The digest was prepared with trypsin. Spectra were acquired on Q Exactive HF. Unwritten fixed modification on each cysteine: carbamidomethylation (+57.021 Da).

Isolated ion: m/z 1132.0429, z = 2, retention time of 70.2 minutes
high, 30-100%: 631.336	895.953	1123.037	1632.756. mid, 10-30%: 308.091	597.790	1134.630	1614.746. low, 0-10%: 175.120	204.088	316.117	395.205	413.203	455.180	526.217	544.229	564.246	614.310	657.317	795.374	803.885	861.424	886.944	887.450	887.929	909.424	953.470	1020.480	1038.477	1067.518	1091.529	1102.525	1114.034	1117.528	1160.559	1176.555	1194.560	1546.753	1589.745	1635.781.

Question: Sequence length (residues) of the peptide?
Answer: It has 19 residues.

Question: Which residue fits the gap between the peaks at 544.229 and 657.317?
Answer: Gap of 113.088 observed, consistent with residue mass 113.084 for leucine or isoleucine (L/I).

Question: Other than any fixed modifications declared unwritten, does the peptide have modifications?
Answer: None.

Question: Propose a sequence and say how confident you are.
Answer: EVEDALPVTDREYDHVYGR
Certainty: 99%

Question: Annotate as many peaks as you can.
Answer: 631.34: y5; 1123.04: parent-H2O(2+); 895.95: y15(2+); 1632.76: b14; 597.79: y9(2+); 1614.75: b14-H2O; 953.47: y16(2+); 1020.48: y8-H2O; 1194.56: y9; 564.25: int DREY; 1589.75: y13-NH3; 909.42: y7; 1067.52: y18(2+); 887.45: y15-NH3(2+); 175.12: y1; 544.23: b5; 803.89: y13(2+); 455.18: b4-H2O; 1038.48: y8; 395.21: y3; 795.37: y13-NH3(2+); 1176.56: y9-H2O; 526.22: b5-H2O; 614.31: y5-NH3; 657.32: b6; 316.12: int EDA; 886.94: y15-H2O(2+); 413.20: int PVTD

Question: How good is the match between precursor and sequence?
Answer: The error is +7.0 ppm relative to the theoretical m/z of 1132.0349.

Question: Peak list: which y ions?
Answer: y1, y3, y5, y7, y8, y9, y13, y15, y16 and y18.

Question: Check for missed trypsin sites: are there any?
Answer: 1; cleavage was missed after R11.

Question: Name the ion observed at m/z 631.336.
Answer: mz=631.336; ion=y5; description=the last 5 residues (HVYGR), charge 1+